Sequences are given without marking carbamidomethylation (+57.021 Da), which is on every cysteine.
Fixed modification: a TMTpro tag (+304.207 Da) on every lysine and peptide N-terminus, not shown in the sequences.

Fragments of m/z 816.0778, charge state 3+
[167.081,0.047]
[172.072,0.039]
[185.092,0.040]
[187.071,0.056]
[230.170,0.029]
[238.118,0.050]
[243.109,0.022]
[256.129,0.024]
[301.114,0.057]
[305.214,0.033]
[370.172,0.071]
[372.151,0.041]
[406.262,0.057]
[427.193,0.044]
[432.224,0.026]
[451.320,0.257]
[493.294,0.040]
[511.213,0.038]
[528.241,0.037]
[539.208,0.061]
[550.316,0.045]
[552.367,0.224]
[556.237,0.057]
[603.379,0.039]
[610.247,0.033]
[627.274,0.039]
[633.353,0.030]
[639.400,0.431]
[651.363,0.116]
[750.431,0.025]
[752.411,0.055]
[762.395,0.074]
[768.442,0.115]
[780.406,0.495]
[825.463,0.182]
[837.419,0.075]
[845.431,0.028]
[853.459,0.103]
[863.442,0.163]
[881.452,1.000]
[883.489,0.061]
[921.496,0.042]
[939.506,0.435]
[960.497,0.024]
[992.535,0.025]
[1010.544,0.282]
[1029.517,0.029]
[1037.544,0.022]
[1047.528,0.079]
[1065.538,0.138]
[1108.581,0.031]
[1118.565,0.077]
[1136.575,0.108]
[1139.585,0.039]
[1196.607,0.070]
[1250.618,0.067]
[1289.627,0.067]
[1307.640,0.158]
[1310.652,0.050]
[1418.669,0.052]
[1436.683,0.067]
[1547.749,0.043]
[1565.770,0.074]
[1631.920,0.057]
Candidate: TSGTETPSANGEAGGGESTK (prob. 0.99)
Modified residues: only the fixed ones; Elemental formula: C87[13C]14H166N24[15N]4O41; Calculated monoisotopic mass: 2445.2116 Da; Precursor error: -0.0 ppm; Explained intensity: 92%; Cleavages seen: 17 of 19; Protein match: DnaJ (Hsp40) homolog, subfamily B, member 12 (Dnajb12, Q5FVC4); Measured neutral mass: 2445.212 Da; Order taken from the database: P7-S8
Annotated peaks: [(451.320, "y1+"), (552.367, "y2+"), (639.400, "y3+"), (768.442, "y4+"), (825.463, "y5+"), (939.506, "y7+"), (1010.544, "y8+"), (1139.585, "y9+"), (1196.607, "y10+"), (1310.652, "y11+"), (1565.770, "y14+"), (406.262, "b1+"), (493.294, "b2+"), (550.316, "b3+"), (651.363, "b4+"), (780.406, "b5+"), (881.452, "b6+"), (1065.538, "b8+"), (1136.575, "b9+"), (1250.618, "b10+"), (1307.640, "b11+"), (1436.683, "b12+"), (750.431, "y4-H2O+"), (921.496, "y7-H2O+"), (992.535, "y8-H2O+"), (1547.749, "y14-H2O+"), (633.353, "b4-H2O+"), (762.395, "b5-H2O+"), (863.442, "b6-H2O+"), (960.497, "b7-H2O+"), (1047.528, "b8-H2O+"), (1118.565, "b9-H2O+"), (1289.627, "b11-H2O+"), (1418.669, "b12-H2O+"), (752.411, "a5+"), (853.459, "a6+"), (1037.544, "a8+"), (1108.581, "a9+"), (167.081, "internal PS-H2O"), (172.072, "internal NG"), (185.092, "internal PS"), (187.071, "internal GE"), (238.118, "internal PSA-H2O"), (243.109, "internal ANG"), (256.129, "internal PSA"), (301.114, "internal NGE"), (370.172, "internal PSAN"), (372.151, "internal ANGE"), (427.193, "internal PSANG"), (556.237, "internal PSANGE"), (305.214, "cleaved tag")]

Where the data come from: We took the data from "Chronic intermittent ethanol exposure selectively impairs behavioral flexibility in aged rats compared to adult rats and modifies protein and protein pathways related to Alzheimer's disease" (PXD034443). The sample material stems from Rattus norvegicus. The proteins had been digested by trypsin. Acquired on Q Exactive HF.